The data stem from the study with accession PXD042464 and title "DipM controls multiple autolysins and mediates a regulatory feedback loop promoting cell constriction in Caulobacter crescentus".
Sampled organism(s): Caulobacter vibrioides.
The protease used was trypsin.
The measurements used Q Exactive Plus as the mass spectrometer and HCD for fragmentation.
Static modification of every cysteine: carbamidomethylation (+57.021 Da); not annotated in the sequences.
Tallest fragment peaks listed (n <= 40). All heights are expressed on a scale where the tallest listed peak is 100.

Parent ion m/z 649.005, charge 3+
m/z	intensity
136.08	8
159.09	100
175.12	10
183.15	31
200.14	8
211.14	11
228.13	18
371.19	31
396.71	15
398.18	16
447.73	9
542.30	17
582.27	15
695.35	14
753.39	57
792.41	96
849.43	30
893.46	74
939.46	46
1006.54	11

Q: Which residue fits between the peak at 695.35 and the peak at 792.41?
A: Taking the difference yields 97.06, in agreement with proline (P), residue mass 97.05.

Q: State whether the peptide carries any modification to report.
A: No, nothing to report.

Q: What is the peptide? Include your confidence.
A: LNAKDPNWITPLFMER (0.99)

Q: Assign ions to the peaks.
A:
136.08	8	none
159.09	100	W immonium
175.12	10	y1
183.15	31	int. PL-CO
200.14	8	a2
211.14	11	int. PL
228.13	18	b2
371.19	31	none
396.71	15	y6^2
398.18	16	int. PNW
447.73	9	none
542.30	17	b5
582.27	15	y4
695.35	14	y5
753.39	57	b7
792.41	96	y6
849.43	30	none
893.46	74	y7
939.46	46	b8
1006.54	11	y8

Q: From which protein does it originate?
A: Bacterial ceramide synthase (bcerS, A0A0H3C8X0), residues 31 to 46.

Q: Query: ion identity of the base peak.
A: The ion at m/z 159.09 is W immonium, corresponding to the immonium ion of tryptophan.